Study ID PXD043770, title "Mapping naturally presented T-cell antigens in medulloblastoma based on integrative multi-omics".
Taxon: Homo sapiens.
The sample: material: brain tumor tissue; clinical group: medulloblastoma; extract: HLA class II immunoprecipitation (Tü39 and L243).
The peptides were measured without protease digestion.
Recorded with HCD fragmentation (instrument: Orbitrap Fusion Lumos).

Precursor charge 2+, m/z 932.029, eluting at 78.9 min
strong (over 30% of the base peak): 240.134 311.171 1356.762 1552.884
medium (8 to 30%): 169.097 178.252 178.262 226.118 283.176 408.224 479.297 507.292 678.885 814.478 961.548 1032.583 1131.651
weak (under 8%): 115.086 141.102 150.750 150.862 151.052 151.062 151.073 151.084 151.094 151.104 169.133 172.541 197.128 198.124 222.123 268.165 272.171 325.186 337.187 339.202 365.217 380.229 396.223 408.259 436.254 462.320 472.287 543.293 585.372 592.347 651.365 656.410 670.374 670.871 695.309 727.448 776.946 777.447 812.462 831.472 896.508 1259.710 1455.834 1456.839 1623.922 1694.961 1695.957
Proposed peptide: APAAPVPQVAFSAALSLPR
ID confidence: high
Other candidates: n/a
Modified residues: none
Elemental formula: C86H139N23O23
Monoisotopic mass: 1862.0414 Da
Bonds covered: 16 of 18
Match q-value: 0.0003
Protein's organism: Homo sapiens
Precursor neutral mass: 1862.043 Da
Stretches of unproven order: S16-L17, P18-R19
Ion assignments: 272.171 = y2 | 472.287 = y4 | 585.372 = y5 | 656.410 = y6 | 727.448 = y7 | 814.478 = y8 | 961.548 = y9 | 1032.583 = y10 | 1131.651 = y11 | 1259.710 = y12 | 1356.762 = y13 | 678.885 = y13^2+ | 1455.834 = y14 | 1552.884 = y15 | 776.946 = y15^2+ | 1623.922 = y16 | 812.462 = y16^2+ | 1694.961 = y17 | 896.508 = y18^2+ | 169.097 = b2 | 240.134 = b3 | 311.171 = b4 | 408.224 = b5 | 507.292 = b6 | 831.472 = b9 | 670.374 = y13-NH3^2+ | 151.084 = b2-H2O | 222.123 = b3-H2O | 141.102 = a2 | 283.176 = a4 | 380.229 = a5 | 479.297 = a6 | 169.133 = int(PV-CO) | 197.128 = int(PV) | 198.124 = int(PQ-CO) | 226.118 = int(PQ) | 268.165 = int(APV) | 325.186 = int(VPQ) | 337.187 = int(PAAP) | 339.202 = int(AAPV) | 365.217 = int(APVP) | 396.223 = int(PQVA) | 436.254 = int(PAAPV) | 543.293 = int(PQVAF) | 592.347 = int(PVPQVA) | 670.871 = y13-NH3^2+ isotope | 777.447 = y15^2+ isotope | 1456.839 = y14 isotope | 1695.957 = y17 isotope